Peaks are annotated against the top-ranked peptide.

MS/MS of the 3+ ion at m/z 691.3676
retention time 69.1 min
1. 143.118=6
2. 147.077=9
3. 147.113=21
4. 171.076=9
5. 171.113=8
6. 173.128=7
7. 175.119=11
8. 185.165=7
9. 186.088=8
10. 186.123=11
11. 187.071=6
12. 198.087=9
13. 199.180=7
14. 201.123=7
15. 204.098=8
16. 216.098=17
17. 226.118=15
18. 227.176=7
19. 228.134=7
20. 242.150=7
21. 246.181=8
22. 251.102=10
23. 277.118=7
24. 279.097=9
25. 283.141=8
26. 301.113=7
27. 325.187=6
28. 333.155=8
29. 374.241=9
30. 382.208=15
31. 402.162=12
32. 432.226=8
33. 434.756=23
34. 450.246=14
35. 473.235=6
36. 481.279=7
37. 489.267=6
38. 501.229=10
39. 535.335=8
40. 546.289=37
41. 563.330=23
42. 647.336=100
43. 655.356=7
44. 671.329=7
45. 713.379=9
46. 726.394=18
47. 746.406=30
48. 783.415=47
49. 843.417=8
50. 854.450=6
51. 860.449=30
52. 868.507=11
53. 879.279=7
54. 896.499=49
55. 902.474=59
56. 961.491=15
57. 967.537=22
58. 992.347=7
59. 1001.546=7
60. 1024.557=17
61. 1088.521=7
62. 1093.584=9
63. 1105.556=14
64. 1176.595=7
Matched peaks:
ion	m/z
int GI-CO	143.118
y1	147.113
int GI	171.113
int VT-CO	173.128
int TN-H2O	198.087
int VT	201.123
int TN	216.098
int QV	228.134
b3	242.150
y2	246.181
int GDQ	301.113
y3	374.241
int TGDQ	402.162
b5	450.246
y4	489.267
a6	535.335
y5	546.289
b6	563.330
y6	647.336
b15(2+)	713.379
b7	726.394
y7	746.406
b8	783.415
y8-NH3	843.417
y8	860.449
a9	868.507
b9	896.499
y9	961.491
b10	967.537
b11	1024.557
y11-NH3	1088.521
b12-H2O	1093.584
y11	1105.556
y12	1176.595
Call: AGIAHLYGIAGSTNVTGDQVK (confidence 99%)
Molecular formula: C90H146N26O30 | Theoretical neutral mass: 2071.0698 Da | Precursor error: +5.4 ppm | Backbone bonds with an ion: 17 of 20 | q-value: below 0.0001 | Protein: Fructose-1,6-bisphosphatase 1 (FBP1, P09467) | Neutral mass: 2071.081 Da | Stretches of unproven order: A1-I3, A4-H5

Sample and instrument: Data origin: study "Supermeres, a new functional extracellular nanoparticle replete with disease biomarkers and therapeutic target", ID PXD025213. Taxonomy: Homo sapiens. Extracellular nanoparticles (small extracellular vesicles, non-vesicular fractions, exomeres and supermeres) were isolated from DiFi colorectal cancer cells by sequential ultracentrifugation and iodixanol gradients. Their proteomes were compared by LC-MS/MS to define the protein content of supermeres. For digestion, trypsin was used. Fragment spectra were generated by HCD and measured on Q Exactive Plus.